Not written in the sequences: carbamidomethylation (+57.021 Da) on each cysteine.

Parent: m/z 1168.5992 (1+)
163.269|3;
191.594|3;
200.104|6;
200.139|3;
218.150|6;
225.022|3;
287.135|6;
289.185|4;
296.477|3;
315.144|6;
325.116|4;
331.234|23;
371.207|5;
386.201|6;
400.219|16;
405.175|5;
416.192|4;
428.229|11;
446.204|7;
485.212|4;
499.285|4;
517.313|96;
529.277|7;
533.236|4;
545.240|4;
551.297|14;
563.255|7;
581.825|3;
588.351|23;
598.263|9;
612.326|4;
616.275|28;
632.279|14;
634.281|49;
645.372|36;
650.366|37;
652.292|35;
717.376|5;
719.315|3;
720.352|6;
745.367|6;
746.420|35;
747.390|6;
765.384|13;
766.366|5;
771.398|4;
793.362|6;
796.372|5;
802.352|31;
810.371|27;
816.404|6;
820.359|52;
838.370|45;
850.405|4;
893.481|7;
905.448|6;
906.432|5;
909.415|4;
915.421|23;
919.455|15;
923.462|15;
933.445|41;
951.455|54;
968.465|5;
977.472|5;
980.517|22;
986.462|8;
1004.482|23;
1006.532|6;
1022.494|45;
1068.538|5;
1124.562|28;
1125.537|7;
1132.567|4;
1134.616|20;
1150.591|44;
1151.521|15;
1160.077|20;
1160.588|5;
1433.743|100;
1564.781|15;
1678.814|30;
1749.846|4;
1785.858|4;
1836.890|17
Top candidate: TSSFTGAWLAK
Confidence in the match: 0.99
Runners-up: none found
Mass error: -0.4 ppm
Matched intensity: 50%
Cleavages seen: 9 of 10
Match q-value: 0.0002
Annotation:
m/z 218.15: y2
m/z 331.23: y3
m/z 517.31: y4
m/z 588.35: y5
m/z 645.37: y6
m/z 746.42: y7
m/z 893.48: y8
m/z 980.52: y9
m/z 652.29: b7
m/z 838.37: b8
m/z 951.46: b9
m/z 1022.49: b10
m/z 200.14: y2-H2O
m/z 634.28: b7-H2O
m/z 820.36: b8-H2O
m/z 933.45: b9-H2O
m/z 1004.48: b10-H2O
m/z 923.46: a9
m/z 1150.59: prec-H2O
m/z 315.14: int(GAW)
m/z 371.21: int(AWL)
m/z 416.19: int(TGAW)
m/z 428.23: int(GAWL)

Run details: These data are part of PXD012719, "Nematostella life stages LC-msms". Taxon: Nematostella vectensis. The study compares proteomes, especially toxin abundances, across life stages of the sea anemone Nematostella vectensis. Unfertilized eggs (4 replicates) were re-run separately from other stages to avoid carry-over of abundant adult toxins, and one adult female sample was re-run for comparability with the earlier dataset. Enzymatic digestion was performed using trypsin. Measurements were performed with Q Exactive as the instrument. Multiply charged fragments may be listed at their singly charged m/z, since the data were charge-deconvoluted.